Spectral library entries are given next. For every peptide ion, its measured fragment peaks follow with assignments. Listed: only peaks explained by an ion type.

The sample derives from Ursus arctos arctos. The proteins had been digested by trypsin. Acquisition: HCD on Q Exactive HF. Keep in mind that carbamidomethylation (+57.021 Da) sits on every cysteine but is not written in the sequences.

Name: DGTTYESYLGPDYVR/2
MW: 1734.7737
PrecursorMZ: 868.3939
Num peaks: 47
136.076 133 Imm-Y
155.081 15 internal GP
173.056 33 b2
175.119 153 y1
185.092 84 internal PD-28
213.087 19 internal PD
237.123 121 internal TY-28
246.107 29 a3
247.107 31 internal TY-18
251.102 20 internal SY
256.093 128 b3-18
257.161 15 y2-17
265.118 87 internal TY
270.109 17 internal GPD
274.103 77 b3
274.188 44 y2
293.114 63 internal YE
357.140 217 b4-18
362.134 45 internal YES-18
375.151 23 b4
376.150 30 internal PDY
380.145 41 internal YES
394.160 41 internal TYE
433.171 17 internal GPDY
437.251 251 y3
510.221 19 a5
520.202 62 b5-18
535.250 18 y4-17
538.219 33 b5
552.276 24 y4
632.308 20 y5-17
649.337 224 y5
689.325 72 y6-17
706.352 999 y6
736.277 33 b7-18
802.410 20 y7-17
819.437 536 y7
899.346 21 b8-18
982.500 309 y8
1051.523 22 y9-18
1052.506 16 y9-17
1069.531 660 y9
1180.565 98 y10-18
1198.574 509 y10
1343.626 18 y11-18
1361.637 316 y11
1462.690 79 y12
Est. probability: 99%

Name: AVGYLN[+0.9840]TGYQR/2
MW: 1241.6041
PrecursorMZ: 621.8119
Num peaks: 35
86.097 199 Imm-L/I
101.072 116 Imm-Q
112.088 17 Imm-R-17
136.076 399 Imm-Y
143.118 856 a2
171.113 403 b2
175.120 200 y1
193.098 319 internal GY-28
217.083 26 internal N[+0.9840]T
221.093 139 internal GY
228.135 332 b3
249.160 66 internal YL-28
277.157 22 internal YL
286.152 49 y2-17
292.132 18 internal YQ
303.178 92 y2
320.162 61 internal VGY
334.177 80 internal GYL
363.204 208 a4
391.200 62 b4
426.719 29 y7(2+)
466.243 24 y3
506.237 18 y4-17
523.264 189 y4
607.286 31 y5-17
624.312 999 y5
721.329 41 y6-18
722.313 82 y6-17
739.340 920 y6
834.418 50 y7-18
835.404 39 y7-17
852.423 663 y7
1015.488 87 y8
1054.496 28 y9-18
1072.511 572 y9
Est. probability: 99%

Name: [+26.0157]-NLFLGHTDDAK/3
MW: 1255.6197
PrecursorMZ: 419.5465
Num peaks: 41
88.040 72 Imm-D
101.108 41 Imm-K
110.072 423 Imm-H
113.071 232 a1
120.081 898 Imm-F
129.102 612 y1-18
130.086 303 y1-17
130.104 35 y1-18 M+1
141.066 81 b1
147.113 470 y1
167.093 86 y3(2+)
195.088 218 internal GH
200.139 124 y2-18
201.123 109 y2-17
217.082 30 internal TD
218.150 999 y2
226.155 454 a2
233.165 303 internal LF-28
239.114 40 internal HT
254.150 138 b2
261.160 74 internal LF
296.135 45 internal GHT
308.171 81 internal LGH
332.109 83 internal TDD
334.653 62 y6-18(2+)
343.659 158 y6(2+)
363.165 99 y7-18(2+)
372.169 213 y7(2+)
409.220 32 internal LGHT
428.712 191 y8(2+)
448.204 102 y4
455.243 33 internal FLGH
469.168 147 internal HTDD
502.246 44 y9(2+)
531.240 37 y5-18
549.252 309 y5
668.298 34 y6-18
686.310 79 y6
725.321 66 y7-18
743.333 325 y7
856.417 98 y8
Est. probability: 90%